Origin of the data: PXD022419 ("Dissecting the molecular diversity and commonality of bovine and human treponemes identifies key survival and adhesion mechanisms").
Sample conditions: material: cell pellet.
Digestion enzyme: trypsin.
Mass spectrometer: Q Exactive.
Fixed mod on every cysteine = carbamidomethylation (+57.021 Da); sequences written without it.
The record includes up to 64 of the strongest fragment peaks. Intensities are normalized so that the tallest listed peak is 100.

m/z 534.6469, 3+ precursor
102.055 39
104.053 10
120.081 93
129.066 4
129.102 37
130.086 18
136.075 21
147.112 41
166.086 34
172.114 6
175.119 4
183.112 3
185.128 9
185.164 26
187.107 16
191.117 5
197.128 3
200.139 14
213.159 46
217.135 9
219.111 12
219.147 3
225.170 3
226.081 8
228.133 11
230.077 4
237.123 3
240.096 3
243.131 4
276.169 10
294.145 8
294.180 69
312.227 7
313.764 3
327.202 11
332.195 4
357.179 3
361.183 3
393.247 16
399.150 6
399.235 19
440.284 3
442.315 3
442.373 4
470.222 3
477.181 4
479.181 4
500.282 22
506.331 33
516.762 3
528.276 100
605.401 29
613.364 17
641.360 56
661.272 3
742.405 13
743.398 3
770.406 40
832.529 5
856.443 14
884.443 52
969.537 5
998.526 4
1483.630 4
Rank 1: RIEELENIVLVFK [99%]
Calculated mass: 1600.9188 Da
Precursor error: +0.0 ppm
Intensity explained: 78%
Backbone bonds with an ion: 10 of 12
Residues whose order the peaks leave open: R1-E3
Marked peaks:
102.055 39 immonium E
104.053 10 n/a
120.081 93 immonium F
129.066 4 n/a
129.102 37 y1-H2O
130.086 18 y1-NH3
136.075 21 n/a
147.112 41 y1
166.086 34 n/a
172.114 6 n/a
175.119 4 n/a
183.112 3 n/a
185.128 9 n/a
185.164 26 int IV-CO
187.107 16 n/a
191.117 5 b3-H2O++
197.128 3 y3++
200.139 14 int NI-CO
213.159 46 int IV
217.135 9 n/a
219.111 12 n/a
219.147 3 n/a
225.170 3 n/a
226.081 8 n/a
228.133 11 int NI
230.077 4 n/a
237.123 3 n/a
240.096 3 n/a
243.131 4 int IE
276.169 10 y2-H2O
294.145 8 n/a
294.180 69 y2
312.227 7 int VLV
313.764 3 n/a
327.202 11 int NIV
332.195 4 n/a
357.179 3 int LEN
361.183 3 n/a
393.247 16 y3
399.150 6 n/a
399.235 19 b3
440.284 3 int NIVL
442.315 3 n/a
442.373 4 n/a
470.222 3 n/a
477.181 4 n/a
479.181 4 n/a
500.282 22 a4
506.331 33 y4
516.762 3 n/a
528.276 100 b4
605.401 29 y5
613.364 17 a5
641.360 56 b5
661.272 3 n/a
742.405 13 a6
743.398 3 n/a
770.406 40 b6
832.529 5 y7
856.443 14 n/a
884.443 52 b7
969.537 5 n/a
998.526 4 n/a
1483.630 4 n/a